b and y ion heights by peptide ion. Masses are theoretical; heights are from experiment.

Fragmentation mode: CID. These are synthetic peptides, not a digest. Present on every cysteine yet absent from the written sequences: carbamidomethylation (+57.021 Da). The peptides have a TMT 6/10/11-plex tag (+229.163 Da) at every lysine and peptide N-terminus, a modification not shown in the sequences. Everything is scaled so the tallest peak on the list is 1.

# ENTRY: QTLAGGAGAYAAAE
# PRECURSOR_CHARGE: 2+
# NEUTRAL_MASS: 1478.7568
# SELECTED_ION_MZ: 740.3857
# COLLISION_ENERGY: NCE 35
219.098  0.09 <y2>, 290.135  0.18 <y3>
358.229  0.09 <b1>, 361.172  0.27 <y4>
524.235  0.45 <y5>, 572.361  0.55 <b3>
643.398  0.82 <b4>, 652.294  0.64 <y7>
700.419  0.36 <b5>, 723.331  0.64 <y8>
757.441  0.09 <b6>, 780.352  0.18 <y9>
828.478  0.55 <b7>, 837.374  0.64 <y10>
885.499  0.18 <b8>, 908.411  0.45 <y11>
956.536  1.00 <b9>, 1021.495  0.09 <y12>
1119.600  0.82 <b10>, 1190.637  0.55 <b11>
1261.674  0.36 <b12>

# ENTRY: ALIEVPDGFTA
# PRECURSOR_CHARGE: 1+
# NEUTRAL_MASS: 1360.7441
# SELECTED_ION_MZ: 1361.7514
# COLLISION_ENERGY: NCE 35
414.291  0.15 <b2>, 527.375  0.23 <b3>
607.272  0.06 <y6>, 656.418  0.84 <b4>
706.341  0.02 <y7>, 755.486  1.00 <b5>
852.539  0.02 <b6>, 948.467  0.01 <y9>
967.566  0.29 <b7>, 1024.588  0.03 <b8>
1061.551  0.04 <y10>, 1171.656  0.08 <b9>
1272.704  0.02 <b10>

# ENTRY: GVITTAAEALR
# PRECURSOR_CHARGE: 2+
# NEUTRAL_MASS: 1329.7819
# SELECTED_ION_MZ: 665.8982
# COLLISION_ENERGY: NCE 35
287.192  0.36 <b1>, 288.203  0.06 <y2>
359.240  0.64 <y3>, 386.260  0.86 <b2>
488.283  0.06 <y4>, 499.344  0.50 <b3>
522.806  0.09 <y10++>, 559.320  0.13 <y5>
600.392  0.27 <b4>, 630.357  0.22 <y6>
701.440  0.28 <b5>, 731.405  0.29 <y7>
772.477  0.56 <b6>, 832.452  0.74 <y8>
843.514  0.46 <b7>, 945.536  0.92 <y9>
972.556  1.00 <b8>, 1043.593  0.68 <b9>
1044.605  0.48 <y10>, 1156.677  0.32 <b10>

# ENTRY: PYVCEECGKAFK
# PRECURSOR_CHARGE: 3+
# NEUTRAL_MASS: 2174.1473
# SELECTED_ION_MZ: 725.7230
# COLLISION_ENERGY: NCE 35
376.276  0.77 <y1>, 476.323  0.15 <y4++>
490.286  0.38 <b2>, 504.834  0.46 <y5++>
523.344  0.27 <y2>, 584.849  1.00 <y6++>
589.355  0.27 <b3>, 594.381  0.38 <y3>
649.371  0.38 <y7++>, 713.892  0.35 <y8++>
749.385  0.15 <b4>, 791.394  0.50 <b9++>
793.907  0.58 <y9++>, 826.912  0.35 <b10++>
843.441  0.54 <y10++>, 878.428  0.27 <b5>
900.447  0.46 <b11++>, 924.973  0.31 <y11++>
951.639  0.12 <y4>, 1007.471  0.27 <b6>
1008.661  0.96 <y5>, 1168.691  0.15 <y6>
1224.523  0.08 <b8>, 1297.734  0.12 <y7>

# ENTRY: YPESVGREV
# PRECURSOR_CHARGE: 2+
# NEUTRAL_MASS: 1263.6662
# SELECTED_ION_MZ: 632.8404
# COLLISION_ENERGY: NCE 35
230.629  0.28 <y4++>, 393.234  0.46 <b1>
403.230  0.01 <y3>, 460.251  0.03 <y4>
490.286  0.01 <b2>, 509.780  0.34 <b7++>
559.320  0.03 <y5>, 574.301  0.21 <b8++>
646.352  0.26 <y6>, 706.361  0.11 <b4>
775.394  0.02 <y7>, 805.429  0.13 <b5>
862.451  0.07 <b6>, 872.447  1.00 <y8>

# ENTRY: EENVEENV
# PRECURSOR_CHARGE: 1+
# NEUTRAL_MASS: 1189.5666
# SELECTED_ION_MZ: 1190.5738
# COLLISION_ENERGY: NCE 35
359.213  0.05 <b1>, 488.255  0.19 <b2>
602.298  0.40 <b3>, 701.367  0.50 <b4>
830.409  0.82 <b5>, 832.368  0.01 <y7>
959.452  1.00 <b6>, 1073.495  0.76 <b7>